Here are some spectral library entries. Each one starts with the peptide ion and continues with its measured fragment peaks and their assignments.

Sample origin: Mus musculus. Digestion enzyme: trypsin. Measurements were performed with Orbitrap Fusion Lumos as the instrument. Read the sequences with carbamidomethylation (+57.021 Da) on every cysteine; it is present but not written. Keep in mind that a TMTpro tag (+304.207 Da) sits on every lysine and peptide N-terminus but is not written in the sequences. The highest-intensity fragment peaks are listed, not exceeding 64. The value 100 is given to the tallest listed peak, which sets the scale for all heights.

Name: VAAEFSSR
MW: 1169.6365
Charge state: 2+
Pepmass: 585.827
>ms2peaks
110.07 (3)
112.09 (6) (Imm-R-NH3)
115.09 (4)
116.07 (4)
120.08 (22) (Imm-F)
143.08 (4)
158.09 (11) (y1-NH3)
173.15 (2)
175.12 (23) (y1)
201.09 (2)
202.12 (2)
221.17 (3)
227.11 (2)
230.17 (6)
245.12 (12) (y2-NH3)
249.17 (2)
262.15 (6) (y2)
272.13 (6) (int(AAE))
292.21 (3)
305.21 (8) (intact tag)
332.16 (6) (y3-NH3)
349.19 (2) (y3)
363.24 (3)
376.29 (6) (a1)
404.29 (9) (b1)
466.24 (21)
466.31 (2)
475.32 (7) (b2)
476.28 (2)
478.24 (2) (y4-H2O)
479.23 (6) (y4-NH3)
496.25 (19) (y4)
546.36 (10) (b3)
576.82 (3) (parent-H2O++)
625.30 (2) (y5)
647.41 (2) (a4)
675.40 (21) (b4)
679.32 (2)
696.34 (2) (y6)
704.40 (2)
750.35 (3) (y7-NH3)
762.42 (4)
767.37 (11) (y7)
794.48 (2) (a5)
822.47 (4) (b5)
859.42 (2)
866.44 (3)
909.49 (3)
923.46 (4)
941.48 (9)
979.49 (4)
985.54 (3)
991.49 (2)
992.49 (5)
996.52 (6)
997.50 (18)
998.51 (22)
1009.51 (30)
1013.50 (3)
1014.52 (53)
1015.53 (100)
1017.52 (9)
1042.53 (2)
1043.52 (5)
Conf.: 99%

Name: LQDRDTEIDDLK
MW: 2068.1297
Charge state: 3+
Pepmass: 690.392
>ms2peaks
101.07 (11) (Imm-Q)
102.06 (10) (Imm-E)
110.07 (32)
120.08 (22)
136.08 (12)
173.15 (13)
175.12 (19)
222.16 (17)
230.17 (64)
255.11 (10)
295.20 (12)
296.20 (18)
305.22 (46) (intact tag)
388.29 (17)
390.30 (14) (a1)
418.30 (21) (b1)
451.32 (77) (y1)
466.76 (19) (b5++)
468.28 (10)
546.36 (18) (b2)
564.41 (48) (y2)
581.81 (13) (b7++)
661.39 (32) (b3)
679.43 (38) (y3)
695.87 (28) (b9++)
696.36 (23) (y9-NH3++)
705.38 (13)
753.38 (48) (b10++)
753.88 (56) (y10-NH3++)
777.41 (14)
794.46 (24) (y4)
845.36 (19)
915.49 (20) (b5-NH3)
920.49 (14)
949.02 (25)
955.03 (14)
957.02 (24)
957.52 (69)
958.02 (100)
1007.49 (18)
1137.62 (10) (y7)
1145.58 (19) (b7-NH3)
1162.60 (17) (b7)
1234.59 (22)
1235.61 (46)
1253.62 (16)
1254.66 (24)
1345.62 (10)
1349.63 (20)
1350.62 (53)
1390.71 (13) (b9)
1391.75 (11) (y9-NH3)
1464.69 (12)
1505.74 (28) (b10)
1506.77 (29) (y10-NH3)
1684.87 (11)
1740.90 (13)
1741.89 (17)
1756.92 (16)
1757.92 (27)
1759.90 (36)
1760.94 (33)
1761.90 (24)
1819.99 (10)
Conf.: 90%

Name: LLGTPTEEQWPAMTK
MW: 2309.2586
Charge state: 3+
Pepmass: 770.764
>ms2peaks
101.07 (9) (Imm-Q)
102.06 (10) (Imm-E)
103.05 (4)
103.45 (4)
110.07 (6)
111.24 (4)
120.08 (100)
142.12 (4)
159.08 (8)
159.09 (20) (Imm-W)
181.10 (5)
187.15 (70)
187.17 (6)
189.09 (5)
195.08 (5)
215.14 (13)
217.08 (6)
221.13 (4)
230.17 (10)
235.11 (5)
249.12 (5)
254.15 (4)
305.22 (4) (intact tag)
345.11 (5)
345.16 (5)
346.14 (5)
402.13 (6)
418.30 (7) (b1)
450.32 (8)
451.32 (17) (y1)
489.16 (6)
506.34 (5)
507.34 (26)
508.34 (35)
531.39 (7) (b2)
552.37 (13) (y2)
577.38 (5)
578.38 (10)
579.38 (12)
588.41 (5) (b3)
635.40 (15)
636.40 (17)
661.46 (9) (a4)
683.41 (13) (y3)
689.46 (20) (b4)
703.31 (5)
736.44 (10) (y4-H2O)
737.46 (11)
754.45 (7) (y4)
833.31 (8)
851.32 (6)
851.51 (17) (y5)
887.55 (5) (b6)
964.41 (5)
1029.41 (5)
1047.45 (9)
1145.63 (5) (b8)
1374.21 (4)
1764.83 (4)
2369.41 (4)
Conf.: 99%

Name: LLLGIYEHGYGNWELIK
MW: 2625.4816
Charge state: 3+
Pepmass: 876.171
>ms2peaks
101.07 (11)
104.05 (9)
110.07 (100) (Imm-H)
120.08 (54)
135.76 (9)
136.08 (38) (Imm-Y)
195.09 (13) (int(HG))
199.92 (8)
230.17 (42)
249.07 (8)
249.10 (9)
305.22 (26) (intact tag)
308.50 (10)
316.51 (8)
323.23 (13)
383.90 (8)
388.30 (13)
390.31 (10) (a1)
418.30 (31) (b1)
451.32 (78) (y1)
531.38 (31) (b2)
564.41 (21) (y2)
578.34 (15)
609.39 (13)
622.38 (13) (b8++)
644.47 (25) (b3)
650.89 (13) (b9++)
651.39 (17) (b9++ M+1)
677.49 (25) (y3)
701.49 (49) (b4)
702.51 (11)
725.40 (31)
761.42 (13)
806.54 (12) (y4)
814.58 (50) (b5)
848.48 (15)
976.01 (11)
977.63 (16) (b6)
1106.69 (39) (b7)
Conf.: 99%

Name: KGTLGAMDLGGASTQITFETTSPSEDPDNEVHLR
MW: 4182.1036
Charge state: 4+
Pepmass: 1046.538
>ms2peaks
101.07 (11) (Imm-Q)
120.08 (15) (Imm-F)
171.08 (7)
175.12 (12) (y1)
185.09 (11) (int(SP))
221.13 (9) (int(TF-CO))
230.12 (8) (int(TQ))
230.17 (9)
249.13 (8) (int(TF))
277.12 (6) (int(FE))
296.13 (5)
299.14 (5) (int(STQ-H2O))
317.15 (5) (int(STQ))
360.16 (5)
425.27 (11) (y3)
429.17 (9) (int(PSED))
448.30 (5) (b3++)
504.84 (10) (b4++)
518.31 (7)
518.64 (10)
524.33 (9) (y4)
533.35 (10) (b5++)
537.32 (15)
561.00 (5)
568.87 (33) (b6++)
617.69 (6)
634.39 (18) (b7++)
691.40 (9)
691.91 (100) (b8++)
704.33 (5) (y12++)
737.52 (7) (b1)
737.75 (5)
748.45 (38) (b9++)
767.42 (28) (y6)
776.96 (26) (b10++)
805.47 (62) (b11++)
826.99 (7)
840.99 (56) (b12++)
870.50 (5)
875.50 (15) (b13-H2O++)
884.50 (28) (b13++)
917.02 (7)
926.02 (25) (b14-H2O++)
935.02 (13) (b14++)
943.54 (7)
962.48 (5) (y8-NH3)
979.50 (92) (y8)
985.55 (5)
990.06 (9) (b15-H2O++)
999.06 (17) (b15++)
999.56 (23) (b15++ M+1)
1055.60 (7) (b16++)
1094.52 (7) (y9)
1097.62 (8) (b17-NH3++)
1136.75 (5) (b6)
1227.68 (6)
1267.79 (4) (b7)
1310.61 (8) (y11)
1383.79 (5)
1407.65 (28) (y12)
1409.67 (10)
1494.70 (8) (y13)
1596.74 (5)
1696.83 (5)
Conf.: 99%

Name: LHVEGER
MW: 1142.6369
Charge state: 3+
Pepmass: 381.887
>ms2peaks
102.05 (1)
102.06 (6) (Imm-E)
104.05 (4)
110.07 (100) (Imm-H)
112.09 (4) (Imm-R-NH3)
115.09 (3)
116.07 (5)
120.07 (2)
120.08 (2)
149.10 (2)
151.10 (2)
158.09 (8) (y1-NH3)
159.08 (1) (int(EG-CO))
167.08 (1)
175.12 (24) (y1)
185.09 (7)
187.07 (4) (int(EG))
201.12 (2)
209.14 (6) (int(HV-CO))
213.09 (3)
226.12 (1)
230.17 (2)
235.19 (1)
236.18 (2)
237.14 (2) (int(HV))
248.20 (1)
252.10 (2)
264.19 (5)
269.13 (3)
278.18 (8) (b2++)
286.15 (1)
287.14 (3) (y2-NH3)
298.11 (2)
304.16 (3) (y2)
304.23 (2)
305.22 (21) (intact tag)
322.24 (2)
326.15 (3)
344.16 (4) (y3-NH3)
361.18 (16) (y3)
363.68 (5) (y6++)
388.29 (2)
390.31 (19) (a1)
417.30 (2)
418.30 (53) (b1)
437.17 (1)
451.24 (1)
451.32 (6)
461.31 (2)
472.21 (7) (y4-H2O)
473.20 (3) (y4-NH3)
477.26 (7)
490.23 (24) (y4)
527.36 (4) (a2)
550.39 (2)
555.26 (2)
555.36 (10) (b2)
562.36 (1)
572.27 (2) (y5-NH3)
580.28 (3)
589.30 (25) (y5)
709.34 (2)
726.35 (7) (y6)
839.44 (2)
Conf.: 99%